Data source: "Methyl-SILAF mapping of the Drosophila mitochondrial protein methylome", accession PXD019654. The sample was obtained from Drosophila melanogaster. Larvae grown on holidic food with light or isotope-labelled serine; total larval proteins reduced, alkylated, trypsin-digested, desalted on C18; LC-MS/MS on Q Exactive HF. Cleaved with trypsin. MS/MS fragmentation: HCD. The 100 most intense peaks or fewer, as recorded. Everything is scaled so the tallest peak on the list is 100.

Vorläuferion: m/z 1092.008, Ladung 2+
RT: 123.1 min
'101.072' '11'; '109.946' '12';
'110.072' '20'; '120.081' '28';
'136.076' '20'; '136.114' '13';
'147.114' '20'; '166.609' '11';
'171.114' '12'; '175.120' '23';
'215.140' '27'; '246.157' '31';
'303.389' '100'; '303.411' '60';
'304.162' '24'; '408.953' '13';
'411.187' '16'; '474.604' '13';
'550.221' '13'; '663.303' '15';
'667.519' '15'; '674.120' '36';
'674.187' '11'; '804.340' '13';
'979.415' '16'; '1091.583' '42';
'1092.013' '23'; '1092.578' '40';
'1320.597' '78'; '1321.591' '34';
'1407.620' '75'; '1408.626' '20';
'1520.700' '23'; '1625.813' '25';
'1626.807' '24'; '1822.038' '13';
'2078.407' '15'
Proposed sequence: EIADYAISPMIC[Carbamidomethyl]GIC[Carbamidomethyl]AGDAR (confidence 0.90)
PTMs: carbamidomethylation on C12 and carbamidomethylation on C15; Calculated mass: 2181.9857 Da; Matched intensity: 40%; Bonds covered: 6 of 19; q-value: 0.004; From protein: Protoporphyrinogen oxidase (Ppox, Q9U8D0); Location: 155-174; Species: Drosophila melanogaster; Observed mass: 2182.001 Da
Fragment matches: 1320.597 -> y12, 1407.620 -> y13, 1321.591 -> y12 M+1, 246.157 -> y2, 215.140 -> a2, 175.120 -> y1, 1520.700 -> y14, 1408.626 -> y13 M+1, 136.076 -> imm. Y, 979.415 -> y9, 411.187 -> b4-H2O, 663.303 -> b6, 171.114 -> GI internal